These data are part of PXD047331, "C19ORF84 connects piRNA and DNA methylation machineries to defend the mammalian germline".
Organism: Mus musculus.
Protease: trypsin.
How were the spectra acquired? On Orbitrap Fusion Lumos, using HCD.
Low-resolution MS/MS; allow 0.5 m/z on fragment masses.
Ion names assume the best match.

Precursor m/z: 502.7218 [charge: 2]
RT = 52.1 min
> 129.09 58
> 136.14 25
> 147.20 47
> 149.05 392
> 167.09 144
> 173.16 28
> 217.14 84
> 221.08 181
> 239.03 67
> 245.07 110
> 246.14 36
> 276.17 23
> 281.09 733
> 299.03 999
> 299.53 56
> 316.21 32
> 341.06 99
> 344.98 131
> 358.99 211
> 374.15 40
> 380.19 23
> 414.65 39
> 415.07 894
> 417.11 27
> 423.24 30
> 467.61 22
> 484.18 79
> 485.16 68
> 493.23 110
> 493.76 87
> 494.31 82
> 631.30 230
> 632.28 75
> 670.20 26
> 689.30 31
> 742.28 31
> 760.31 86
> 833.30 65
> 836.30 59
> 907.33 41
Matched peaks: y1 +K = 147.20, y6^2+ = 316.21, y7 +E = 760.31, b2 +DE = 245.07, y1-18 = 129.09, a2 = 217.14, y6 or b5 = 631.30, precursor-18^2+ = 493.76
Top hit: DEEPC[+57.0215]AGVK
ID confidence: high
Chemical formula: C40H65N11O17S
Mass error: +1.0 ppm
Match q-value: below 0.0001
From protein: PWWP domain-containing DNA repair factor 3A (Pwwp3a, Q6DID5)
Measured neutral mass: 1003.429 Da
Order not fixed by the main ion series: D1-E2, P4-V8